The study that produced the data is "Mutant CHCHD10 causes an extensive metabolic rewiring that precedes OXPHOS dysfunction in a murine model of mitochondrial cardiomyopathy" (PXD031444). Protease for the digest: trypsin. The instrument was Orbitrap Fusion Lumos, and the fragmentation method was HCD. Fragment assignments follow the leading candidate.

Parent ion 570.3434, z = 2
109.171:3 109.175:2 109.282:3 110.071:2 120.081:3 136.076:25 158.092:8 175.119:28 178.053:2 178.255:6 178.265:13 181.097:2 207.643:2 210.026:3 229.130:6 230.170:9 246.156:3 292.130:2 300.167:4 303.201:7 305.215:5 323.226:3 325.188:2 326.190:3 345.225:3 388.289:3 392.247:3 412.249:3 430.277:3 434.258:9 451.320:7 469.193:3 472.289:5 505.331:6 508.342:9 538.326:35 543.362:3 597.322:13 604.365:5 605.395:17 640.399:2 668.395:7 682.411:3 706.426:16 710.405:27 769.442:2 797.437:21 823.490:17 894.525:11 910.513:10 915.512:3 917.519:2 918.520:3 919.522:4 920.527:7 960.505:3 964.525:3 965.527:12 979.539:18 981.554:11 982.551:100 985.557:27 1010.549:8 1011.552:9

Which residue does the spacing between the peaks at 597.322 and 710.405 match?
Measured gap 113.083 versus residue mass 113.084: a match to leucine or isoleucine (L/I).

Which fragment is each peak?
ion	m/z
y1+ +R	175.119
y2+ +A	246.156
y4+ +LA	430.277
y5+ +L	543.362
y6+ +Y	706.426
b1+ +[TMTpro]-E	434.258
b2+ +Y	597.322
b3+ +L	710.405
b4+ +L	823.490
b5+ +A	894.525
y1-NH3+	158.092
y2-NH3+	229.130
y3-NH3+	300.167
a3+	682.411
imm. Y	136.076
tag ion	305.215

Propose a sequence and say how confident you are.
[TMTpro]-EYLLAAR
Confidence: 99%

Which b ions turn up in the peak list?
b1, b2, b3, b4 and b5.

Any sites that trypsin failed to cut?
No, none.

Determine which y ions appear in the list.
y1, y2, y4, y5 and y6.